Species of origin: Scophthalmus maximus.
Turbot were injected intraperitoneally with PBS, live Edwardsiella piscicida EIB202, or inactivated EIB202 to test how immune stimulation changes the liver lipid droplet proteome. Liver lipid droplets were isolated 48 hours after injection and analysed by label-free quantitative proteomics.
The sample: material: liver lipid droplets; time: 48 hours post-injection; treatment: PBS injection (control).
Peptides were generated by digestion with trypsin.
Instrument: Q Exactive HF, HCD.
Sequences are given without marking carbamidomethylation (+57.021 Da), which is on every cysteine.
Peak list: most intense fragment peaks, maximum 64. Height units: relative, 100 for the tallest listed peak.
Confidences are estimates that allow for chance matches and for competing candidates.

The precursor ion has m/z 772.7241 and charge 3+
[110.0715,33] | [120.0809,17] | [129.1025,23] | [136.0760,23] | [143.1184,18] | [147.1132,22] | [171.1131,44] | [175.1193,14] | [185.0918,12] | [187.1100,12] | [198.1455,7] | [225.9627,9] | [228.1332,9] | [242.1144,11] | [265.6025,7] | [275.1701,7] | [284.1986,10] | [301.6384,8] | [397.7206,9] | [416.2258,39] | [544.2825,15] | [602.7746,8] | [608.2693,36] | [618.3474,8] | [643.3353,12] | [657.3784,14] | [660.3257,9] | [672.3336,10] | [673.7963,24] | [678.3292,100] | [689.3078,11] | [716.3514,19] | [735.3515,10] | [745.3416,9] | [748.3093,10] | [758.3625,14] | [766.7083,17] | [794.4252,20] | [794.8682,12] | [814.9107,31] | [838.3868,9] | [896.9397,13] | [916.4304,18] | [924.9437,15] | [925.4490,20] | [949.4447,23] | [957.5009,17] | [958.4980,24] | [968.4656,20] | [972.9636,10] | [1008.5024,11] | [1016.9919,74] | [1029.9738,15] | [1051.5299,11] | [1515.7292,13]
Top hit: AVIPSGYLDDNTIYHLQPSGR
Conf.: almost certain
Could also be: none
Molecular formula: C103H158N28O33
What each peak is: 110.0715 -> imm H; 136.0760 -> imm Y; 143.1184 -> a2+; 171.1131 -> b2+; 175.1193 -> y1+; 185.0918 -> int PS; 242.1144 -> int PSG; 284.1986 -> b3+; 397.7206 -> y7++; 416.2258 -> y4+; 544.2825 -> y5+; 643.3353 -> y11++; 657.3784 -> y6+; 678.3292 -> y18+++; 758.3625 -> y13++; 766.7083 -> parent-H2O+++; 794.4252 -> y7+; 814.9107 -> y14++; 916.4304 -> y16-NH3++; 924.9437 -> y16++; 925.4490 -> y16++ M+1; 957.5009 -> y8+; 968.4656 -> y17++; 1016.9919 -> y18++; 1515.7292 -> y13+